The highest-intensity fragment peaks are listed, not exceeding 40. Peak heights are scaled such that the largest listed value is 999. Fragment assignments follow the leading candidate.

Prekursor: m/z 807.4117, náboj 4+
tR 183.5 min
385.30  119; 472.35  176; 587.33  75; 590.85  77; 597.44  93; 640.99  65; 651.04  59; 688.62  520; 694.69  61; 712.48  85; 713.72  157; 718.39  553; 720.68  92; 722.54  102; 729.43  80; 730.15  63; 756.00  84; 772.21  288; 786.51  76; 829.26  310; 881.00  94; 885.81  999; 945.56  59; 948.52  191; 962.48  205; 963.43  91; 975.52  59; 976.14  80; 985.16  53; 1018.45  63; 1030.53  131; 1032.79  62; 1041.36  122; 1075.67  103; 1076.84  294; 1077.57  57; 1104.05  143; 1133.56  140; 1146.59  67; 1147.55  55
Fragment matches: 385.30 y3 +PLR, 472.35 y4 +S, 587.33 y5 +D, 688.62 y6 +T, 962.48 y8 +C[+57.0215]N, 1075.67 y9 +L, 1146.59 y10 +A, 729.43 y13(2+) +PTI, 597.44 b9(2+), 640.99 b10(2+) +S, 722.54 b11(2+) +Y, 772.21 b12(2+) +V, 829.26 b13(2+) +N, 885.81 b14(2+) +L, 1041.36 b17(2+) +PTI, 1076.84 b18(2+) +A, 1133.56 b19(2+) +L, 963.43 y8+i, 1147.55 y10+i
Assignment: [+229.1629]-ADHQ[+0.9840]PLTEASYVNLPTIALC[+57.0215]NTDSPLR, 85%
Mods: a TMT 6/10/11-plex tag on the N-terminus, deamidation on Q4 and carbamidomethylation on C20
Formula: C137[13C]4H225N36[15N]O47S
Theoretical neutral mass: 3225.6179 Da
Precursor mass error: -0.1 ppm
Intensity explained: 63%
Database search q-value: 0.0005
Order taken from the database: A1-A9, P15-I17, C20-N21, P25-R27

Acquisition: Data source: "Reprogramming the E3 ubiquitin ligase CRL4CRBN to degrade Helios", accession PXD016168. Source organism: Homo sapiens. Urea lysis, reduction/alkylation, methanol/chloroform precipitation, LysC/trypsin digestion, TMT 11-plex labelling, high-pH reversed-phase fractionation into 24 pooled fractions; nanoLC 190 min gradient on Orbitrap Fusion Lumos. Peptides were produced with trypsin as the protease. Instrument: Orbitrap Fusion Lumos, CID. MS2 resolution: low (0.5 m/z tolerance).